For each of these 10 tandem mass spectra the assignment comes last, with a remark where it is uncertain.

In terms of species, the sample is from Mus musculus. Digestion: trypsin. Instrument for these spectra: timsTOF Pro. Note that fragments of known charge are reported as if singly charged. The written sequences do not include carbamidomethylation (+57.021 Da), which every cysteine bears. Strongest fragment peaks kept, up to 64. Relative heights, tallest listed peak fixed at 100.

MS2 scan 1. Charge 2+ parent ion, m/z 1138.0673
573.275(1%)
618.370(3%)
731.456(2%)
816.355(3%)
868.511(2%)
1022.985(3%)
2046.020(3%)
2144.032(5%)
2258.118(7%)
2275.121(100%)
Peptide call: MVVNEGADGGQSVYHIHLHVL, 0.90
Annotation:
573.28	b5
618.37	y5
731.46	y6
816.36	b8
868.51	y7
1022.99	b19(2+)
2144.03	b20
2275.12	p

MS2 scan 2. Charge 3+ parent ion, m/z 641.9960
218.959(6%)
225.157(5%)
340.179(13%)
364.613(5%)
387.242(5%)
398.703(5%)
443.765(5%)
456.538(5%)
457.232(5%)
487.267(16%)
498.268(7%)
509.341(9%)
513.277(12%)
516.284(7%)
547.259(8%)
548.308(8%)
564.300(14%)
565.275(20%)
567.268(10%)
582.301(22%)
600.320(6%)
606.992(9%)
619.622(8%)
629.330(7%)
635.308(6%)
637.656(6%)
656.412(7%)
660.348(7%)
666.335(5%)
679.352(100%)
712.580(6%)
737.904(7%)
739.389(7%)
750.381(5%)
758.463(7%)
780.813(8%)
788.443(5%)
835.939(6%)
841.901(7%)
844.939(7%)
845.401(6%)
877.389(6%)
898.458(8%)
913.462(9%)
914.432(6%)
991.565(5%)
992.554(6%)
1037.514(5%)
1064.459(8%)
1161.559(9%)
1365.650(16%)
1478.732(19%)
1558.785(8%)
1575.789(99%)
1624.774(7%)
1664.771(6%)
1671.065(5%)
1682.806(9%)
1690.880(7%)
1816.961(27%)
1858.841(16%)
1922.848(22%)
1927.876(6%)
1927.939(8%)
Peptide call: KLPLGFTFSFP[+15.9949]CHQTK, 0.40 / none of these, 0.60
Annotation:
225.16	b2-NH3
443.77	b8-H2O(2+)
509.34	b5
513.28	y4
656.41	b6
841.90	y14(2+)
898.46	y15(2+)
991.57	b9
1664.77	y14-H2O
1682.81	y14

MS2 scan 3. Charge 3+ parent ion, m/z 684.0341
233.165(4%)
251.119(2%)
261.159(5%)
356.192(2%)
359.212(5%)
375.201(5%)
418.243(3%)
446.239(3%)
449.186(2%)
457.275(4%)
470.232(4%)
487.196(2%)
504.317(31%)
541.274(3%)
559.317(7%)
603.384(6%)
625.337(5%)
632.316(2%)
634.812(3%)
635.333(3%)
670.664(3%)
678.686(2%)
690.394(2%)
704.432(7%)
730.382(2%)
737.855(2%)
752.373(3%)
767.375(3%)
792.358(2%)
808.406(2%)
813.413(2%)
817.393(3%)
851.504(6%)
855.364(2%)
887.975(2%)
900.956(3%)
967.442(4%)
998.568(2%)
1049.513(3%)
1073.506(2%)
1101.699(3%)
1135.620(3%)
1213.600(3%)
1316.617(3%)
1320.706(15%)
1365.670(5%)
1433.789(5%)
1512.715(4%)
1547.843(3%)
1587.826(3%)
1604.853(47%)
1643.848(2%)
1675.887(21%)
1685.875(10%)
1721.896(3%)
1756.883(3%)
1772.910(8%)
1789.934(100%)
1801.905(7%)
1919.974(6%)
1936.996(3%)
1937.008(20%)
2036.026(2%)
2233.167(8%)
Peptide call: LFNAGNIANHFFTVPFLK, 0.99
Annotation:
233.17	a2
261.16	b2
356.19	internal AGNI
375.20	b3
418.24	a4
446.24	b4
504.32	y4
559.32	y9-H2O(2+)
603.38	y5
625.34	y10(2+)
704.43	y6
730.38	b7
813.41	b15-H2O(2+)
851.50	y7
998.57	y8
1135.62	y9
1320.71	y11
1433.79	y12
1547.84	y13
1587.83	y14-NH3
1604.85	y14
1675.89	y15
1789.93	y16
1919.97	y17-NH3
1937.01	y17

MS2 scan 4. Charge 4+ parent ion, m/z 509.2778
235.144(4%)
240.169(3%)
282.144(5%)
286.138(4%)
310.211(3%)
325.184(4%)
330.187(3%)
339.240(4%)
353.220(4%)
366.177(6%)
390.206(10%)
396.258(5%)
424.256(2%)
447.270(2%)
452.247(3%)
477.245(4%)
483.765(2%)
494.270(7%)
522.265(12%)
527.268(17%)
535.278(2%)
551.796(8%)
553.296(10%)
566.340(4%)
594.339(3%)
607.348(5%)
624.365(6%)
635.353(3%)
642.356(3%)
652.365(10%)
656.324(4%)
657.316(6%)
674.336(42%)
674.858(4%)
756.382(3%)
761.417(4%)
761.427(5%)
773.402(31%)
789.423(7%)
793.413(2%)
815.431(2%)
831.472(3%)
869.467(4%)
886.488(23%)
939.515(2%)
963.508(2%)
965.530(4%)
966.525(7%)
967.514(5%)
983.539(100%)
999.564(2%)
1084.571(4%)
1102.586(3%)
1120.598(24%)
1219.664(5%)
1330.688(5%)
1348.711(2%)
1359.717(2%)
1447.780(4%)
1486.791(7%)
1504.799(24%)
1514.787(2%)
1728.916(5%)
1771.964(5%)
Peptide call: YVAT[-18.0106]LGVEVHPLVFHTNR, 0.80 / none of these, 0.20
Annotation:
235.14	a2
286.14	internal GVE
310.21	internal PLV
325.18	internal AT[-18.0106]LG
353.22	internal T[-18.0106]LGV
366.18	internal EVH
390.21	y3
447.27	internal VHPL
483.77	y8-NH3(2+)
527.27	y4
551.80	y9-H2O(2+)
594.34	internal PLVFH
656.32	y5-H2O
674.34	y5
674.86	y11(2+)
756.38	y6-NH3
773.40	y6
815.43	b8
869.47	y7-NH3
886.49	y7
965.53	y8-H2O
983.54	y8
1102.59	y9-H2O
1120.60	y9
1219.66	y10
1330.69	y11-H2O
1348.71	y11
1447.78	y12
1486.79	y13-H2O
1504.80	y13
1771.96	y16

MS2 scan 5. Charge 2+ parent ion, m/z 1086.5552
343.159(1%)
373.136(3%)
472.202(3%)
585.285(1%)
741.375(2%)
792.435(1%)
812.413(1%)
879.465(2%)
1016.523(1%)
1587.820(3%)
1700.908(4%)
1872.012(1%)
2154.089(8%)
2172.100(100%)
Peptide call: EGDAVIGVASSGLHSNGFSLVR, 0.90
Annotation:
373.14	b4
472.20	b5
585.29	b6
741.38	b8
792.44	y7
812.41	b9
879.47	y8
1016.52	y9
1587.82	y16
1700.91	y17
2172.10	p

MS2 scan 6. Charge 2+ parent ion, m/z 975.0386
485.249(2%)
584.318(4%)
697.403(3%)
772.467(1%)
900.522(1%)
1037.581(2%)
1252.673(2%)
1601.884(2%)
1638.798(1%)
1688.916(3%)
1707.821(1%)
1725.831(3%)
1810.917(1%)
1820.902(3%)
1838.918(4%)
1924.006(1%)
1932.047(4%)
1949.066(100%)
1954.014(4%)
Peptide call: FLSHVISQHQSLLGNIR, 0.90
Annotation:
485.25	b4
584.32	b5
697.40	b6
772.47	y7
900.52	y8
1037.58	y9
1252.67	y11
1601.88	y14
1688.92	y15
1949.07	p

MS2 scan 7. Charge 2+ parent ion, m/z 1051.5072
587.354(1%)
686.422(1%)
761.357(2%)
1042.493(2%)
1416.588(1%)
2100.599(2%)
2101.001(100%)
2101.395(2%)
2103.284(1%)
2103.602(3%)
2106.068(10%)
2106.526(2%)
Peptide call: GLVVLGFPCNQFGHQEN[+0.9840]GK, 0.40 / GLVVLGFPCN[+0.9840]QFGHQENGK, 0.10 / none of these, 0.50
Too few site-determining ions to place the modification firmly.
Annotation, taking the likeliest candidate:
686.42	b7
1042.49	p-H2O(2+)
1416.59	y12

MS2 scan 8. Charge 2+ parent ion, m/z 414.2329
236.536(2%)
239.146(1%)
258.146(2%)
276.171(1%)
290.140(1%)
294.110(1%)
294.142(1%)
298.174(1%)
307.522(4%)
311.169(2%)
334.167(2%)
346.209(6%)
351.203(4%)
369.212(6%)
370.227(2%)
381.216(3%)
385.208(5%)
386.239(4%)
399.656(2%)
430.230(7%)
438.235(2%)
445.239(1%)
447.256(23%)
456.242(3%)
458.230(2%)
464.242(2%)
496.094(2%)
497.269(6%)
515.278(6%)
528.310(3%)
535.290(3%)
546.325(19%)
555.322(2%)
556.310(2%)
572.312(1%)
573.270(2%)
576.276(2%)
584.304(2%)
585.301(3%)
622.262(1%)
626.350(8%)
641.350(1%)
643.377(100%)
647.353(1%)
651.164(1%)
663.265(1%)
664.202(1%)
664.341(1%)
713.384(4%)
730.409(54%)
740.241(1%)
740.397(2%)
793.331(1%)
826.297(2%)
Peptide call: PSPVTAQK, 0.99
Annotation:
258.15	y2-NH3
298.17	internal PVT
346.21	y3
369.21	internal PVTA
381.22	b4
385.21	internal SPVT
430.23	y4-NH3
447.26	y4
497.27	internal PVTAQ
528.31	y5-H2O
535.29	b6-H2O
546.33	y5
626.35	y6-NH3
643.38	y6
713.38	y7-NH3
730.41	y7

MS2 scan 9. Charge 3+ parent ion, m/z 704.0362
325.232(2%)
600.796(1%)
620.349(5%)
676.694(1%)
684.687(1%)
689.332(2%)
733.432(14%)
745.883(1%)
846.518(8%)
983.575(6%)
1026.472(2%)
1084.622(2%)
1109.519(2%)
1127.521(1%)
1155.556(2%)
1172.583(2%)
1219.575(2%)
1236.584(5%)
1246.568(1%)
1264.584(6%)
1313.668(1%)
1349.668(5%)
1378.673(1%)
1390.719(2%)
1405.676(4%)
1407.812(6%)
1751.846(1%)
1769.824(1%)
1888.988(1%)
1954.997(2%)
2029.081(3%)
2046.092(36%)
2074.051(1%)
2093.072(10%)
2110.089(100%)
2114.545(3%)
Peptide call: RP[+15.9949]VM[+15.9949]SNHTATHILNFALR, 0.20 / RPVM[+15.9949]SNH[+15.9949]TATHILNFALR, 0.15 / none of these, 0.65
Too few site-determining ions to place the modification firmly.
Annotation, taking the likeliest candidate:
620.35	y5
689.33	b12(2+)
733.43	y6
745.88	b13(2+)
846.52	y7
983.58	y8
1026.47	b9
1084.62	y9
1109.52	b10-H2O
1127.52	b10
1236.58	a11
1246.57	b11-H2O
1264.58	b11
1313.67	b12-CH4SO
1751.85	b15
2110.09	p

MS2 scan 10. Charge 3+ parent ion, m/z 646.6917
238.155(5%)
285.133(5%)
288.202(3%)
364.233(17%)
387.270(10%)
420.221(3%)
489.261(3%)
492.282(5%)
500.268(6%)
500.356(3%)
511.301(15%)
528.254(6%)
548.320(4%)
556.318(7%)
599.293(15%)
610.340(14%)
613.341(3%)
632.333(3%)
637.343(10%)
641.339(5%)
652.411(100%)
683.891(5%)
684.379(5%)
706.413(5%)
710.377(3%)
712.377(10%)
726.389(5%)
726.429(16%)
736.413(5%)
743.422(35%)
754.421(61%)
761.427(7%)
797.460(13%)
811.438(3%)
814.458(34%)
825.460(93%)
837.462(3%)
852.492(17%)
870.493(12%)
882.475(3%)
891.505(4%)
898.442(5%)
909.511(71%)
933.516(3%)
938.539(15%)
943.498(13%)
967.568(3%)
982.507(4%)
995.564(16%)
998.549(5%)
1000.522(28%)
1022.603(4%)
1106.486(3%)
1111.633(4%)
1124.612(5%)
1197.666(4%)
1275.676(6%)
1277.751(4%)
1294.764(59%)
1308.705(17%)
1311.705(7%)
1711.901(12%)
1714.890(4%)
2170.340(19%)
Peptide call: LIHFSGVALGEACT[-18.0106]IVLR, 0.90
Annotation:
285.13	internal HF
288.20	y2
364.23	b3
387.27	y3
500.36	y4
511.30	b4
637.34	b6-H2O
726.39	y6-NH3
726.43	a7
736.41	b7-H2O
743.42	y6
754.42	b7
797.46	a8
814.46	y7
825.46	b8
882.48	b17(2+)
938.54	b9
943.50	y8
967.57	a10
982.51	y9-H2O
995.56	b10
1000.52	y9
1124.61	b11
1711.90	y16